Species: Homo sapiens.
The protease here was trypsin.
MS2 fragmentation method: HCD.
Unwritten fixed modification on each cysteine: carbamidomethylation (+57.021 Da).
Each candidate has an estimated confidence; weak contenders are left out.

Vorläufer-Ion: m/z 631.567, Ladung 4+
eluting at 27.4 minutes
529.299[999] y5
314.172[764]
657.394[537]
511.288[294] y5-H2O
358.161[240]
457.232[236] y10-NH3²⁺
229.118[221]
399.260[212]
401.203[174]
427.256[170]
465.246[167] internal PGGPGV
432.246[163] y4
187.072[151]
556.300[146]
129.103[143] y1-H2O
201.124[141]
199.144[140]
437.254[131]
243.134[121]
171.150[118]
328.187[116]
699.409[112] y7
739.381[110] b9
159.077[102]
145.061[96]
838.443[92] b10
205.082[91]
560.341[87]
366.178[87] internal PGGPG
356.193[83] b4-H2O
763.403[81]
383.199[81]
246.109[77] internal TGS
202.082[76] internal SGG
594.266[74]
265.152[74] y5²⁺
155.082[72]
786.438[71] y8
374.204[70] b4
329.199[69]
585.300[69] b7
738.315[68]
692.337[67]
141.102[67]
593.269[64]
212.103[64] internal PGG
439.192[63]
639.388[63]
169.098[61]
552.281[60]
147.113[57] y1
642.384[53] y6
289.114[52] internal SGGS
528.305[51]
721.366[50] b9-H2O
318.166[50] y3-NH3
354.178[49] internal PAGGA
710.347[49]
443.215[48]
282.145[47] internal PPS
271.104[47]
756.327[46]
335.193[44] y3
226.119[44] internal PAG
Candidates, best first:
1) KTGSPGGPGVSGGSPAGGAGGGSSGLPPSTK 90%
Modifications: none
Theoretical neutral mass: 2522.2361 Da
Share of listed intensity explained: 41%
Neutral mass: 2522.239 Da
Stretches of unproven order: K1-S4, P5-G7, P8-G9, S11-S23, S29-T30